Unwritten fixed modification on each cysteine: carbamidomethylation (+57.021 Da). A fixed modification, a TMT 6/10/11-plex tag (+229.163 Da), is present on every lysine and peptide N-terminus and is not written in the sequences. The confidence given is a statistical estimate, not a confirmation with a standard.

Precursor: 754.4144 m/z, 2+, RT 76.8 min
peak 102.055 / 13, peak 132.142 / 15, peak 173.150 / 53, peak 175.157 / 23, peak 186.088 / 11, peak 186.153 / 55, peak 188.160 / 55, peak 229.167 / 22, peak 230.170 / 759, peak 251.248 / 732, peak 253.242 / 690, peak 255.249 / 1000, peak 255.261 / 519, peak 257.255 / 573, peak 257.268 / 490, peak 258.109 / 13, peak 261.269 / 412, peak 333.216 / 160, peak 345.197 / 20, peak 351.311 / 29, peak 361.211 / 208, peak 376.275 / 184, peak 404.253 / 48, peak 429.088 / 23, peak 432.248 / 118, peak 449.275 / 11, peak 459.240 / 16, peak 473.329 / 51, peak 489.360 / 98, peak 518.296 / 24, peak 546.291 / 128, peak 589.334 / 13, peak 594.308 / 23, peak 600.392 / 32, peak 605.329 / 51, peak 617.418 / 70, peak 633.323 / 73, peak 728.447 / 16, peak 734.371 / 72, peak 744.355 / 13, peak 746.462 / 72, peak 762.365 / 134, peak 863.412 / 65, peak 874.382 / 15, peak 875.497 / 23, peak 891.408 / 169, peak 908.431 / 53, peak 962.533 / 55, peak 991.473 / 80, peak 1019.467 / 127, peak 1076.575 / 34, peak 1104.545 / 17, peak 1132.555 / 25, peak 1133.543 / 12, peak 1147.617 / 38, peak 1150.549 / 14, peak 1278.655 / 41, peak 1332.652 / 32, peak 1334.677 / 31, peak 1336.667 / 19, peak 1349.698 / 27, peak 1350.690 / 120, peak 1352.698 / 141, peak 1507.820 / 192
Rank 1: MANSEEQLK (near certain, 99%)
Modified residues: only the fixed ones; Formula: C58[13C]8H112N14[15N]2O21S; Monoisotopic mass: 1506.8118 Da; Explained intensity: 37%; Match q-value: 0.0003; Observed mass: 1506.814 Da; Residues the ladder does not order: none
Marked peaks: 102.06 immonium E | 230.17 tag ion | 333.22 a1 | 361.21 b1 | 376.28 y1 | 404.25 a2 | 432.25 b2 | 489.36 y2 | 518.30 a3 | 546.29 b3 | 600.39 y3-NH3 | 605.33 a4 | 617.42 y3 | 633.32 b4 | 728.45 y4-H2O | 734.37 a5 | 744.36 b5-H2O | 746.46 y4 | 762.37 b5 | 863.41 a6 | 874.38 b6-NH3 | 875.50 y5 | 891.41 b6 | 962.53 y6 | 991.47 a7 | 1019.47 b7 | 1076.58 y7 | 1132.56 b8 | 1147.62 y8 | 1507.82 prec

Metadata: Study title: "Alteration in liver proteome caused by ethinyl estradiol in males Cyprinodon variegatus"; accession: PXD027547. Sample organism: Cyprinodon variegatus. Sample conditions: run type: fraction series; material: liver; sex: male; TMT mix: 5 ethinyl estradiol 100 ng/L pools and 5 solvent control (DMSO) pools; time: 7 days exposure. Enzymatic digestion was performed using trypsin. Instrument | LTQ Orbitrap Elite.